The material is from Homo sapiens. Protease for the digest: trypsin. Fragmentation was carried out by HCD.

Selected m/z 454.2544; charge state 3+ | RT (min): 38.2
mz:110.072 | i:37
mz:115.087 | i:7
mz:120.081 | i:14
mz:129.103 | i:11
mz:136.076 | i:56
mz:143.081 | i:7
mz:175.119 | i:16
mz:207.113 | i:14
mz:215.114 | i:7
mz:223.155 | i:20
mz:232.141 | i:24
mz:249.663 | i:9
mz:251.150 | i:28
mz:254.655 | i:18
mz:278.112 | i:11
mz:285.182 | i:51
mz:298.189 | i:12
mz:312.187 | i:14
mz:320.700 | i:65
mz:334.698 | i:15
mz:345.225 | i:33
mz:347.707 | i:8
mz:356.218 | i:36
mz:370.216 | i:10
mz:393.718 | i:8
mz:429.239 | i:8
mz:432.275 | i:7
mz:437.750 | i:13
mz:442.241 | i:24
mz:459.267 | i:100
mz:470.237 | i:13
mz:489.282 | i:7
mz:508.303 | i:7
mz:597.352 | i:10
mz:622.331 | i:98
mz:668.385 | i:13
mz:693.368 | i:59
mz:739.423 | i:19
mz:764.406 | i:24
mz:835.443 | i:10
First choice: HLKFAAAYNLGR [0.99]
Modified residues: none; Molecular formula: C63H97N19O15; Precursor error: +0.2 ppm; Matched intensity: 71%; Protein match: LRP2-binding protein (LRP2BP, Q9P2M1); Protein positions: 130-141; Protein's organism: Homo sapiens; Residues whose order the peaks leave open: H1-L2, K3-F4
Peak labels: 110.072 [imm. H]; 115.087 [internal-AA-CO]; 120.081 [imm. F]; 136.076 [imm. Y]; 143.081 [internal-AA]; 175.119 [y1]; 215.114 [y2-NH3]; 223.155 [a2]; 232.141 [y2]; 251.150 [b2]; 254.655 [b4-H2O++]; 278.112 [internal-YN]; 334.698 [b6++]; 345.225 [y3]; 370.216 [b7++]; 442.241 [y4-NH3]; 459.267 [y4]; 508.303 [b4-H2O]; 597.352 [b5]; 622.331 [y5]; 668.385 [b6]; 693.368 [y6]; 739.423 [b7]; 764.406 [y7]; 835.443 [y8]